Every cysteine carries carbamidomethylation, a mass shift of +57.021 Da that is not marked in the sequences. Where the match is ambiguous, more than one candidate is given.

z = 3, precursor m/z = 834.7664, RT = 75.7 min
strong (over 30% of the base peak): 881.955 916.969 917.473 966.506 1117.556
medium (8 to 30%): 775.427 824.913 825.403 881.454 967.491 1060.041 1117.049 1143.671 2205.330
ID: LGVDWVALSFVQAPEDMAELRR [strong]
Calculated mass: 2501.2737 Da | Share of listed intensity explained: 59% | Cleavages seen: 5 of 21 | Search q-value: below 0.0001 | Species: Caulobacter vibrioides | Neutral mass: 2501.277 Da | Residues whose order the peaks leave open: L1-W5, S9-D16, M17-R22
Annotation:
775.427 → y6
824.913 → y14++
881.454 → y15++
916.969 → y16++
917.473 → y16++ isotope
966.506 → y17++

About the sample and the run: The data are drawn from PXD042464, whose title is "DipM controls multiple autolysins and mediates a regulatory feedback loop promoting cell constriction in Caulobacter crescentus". The sample was taken from Caulobacter vibrioides. Sample conditions: strain: NA1000 derivative; material: cells; extract: anti-FLAG co-immunoprecipitation after formaldehyde crosslinking. Peptides were produced with trypsin as the protease. The measurements used Q Exactive Plus as the mass spectrometer and HCD for fragmentation.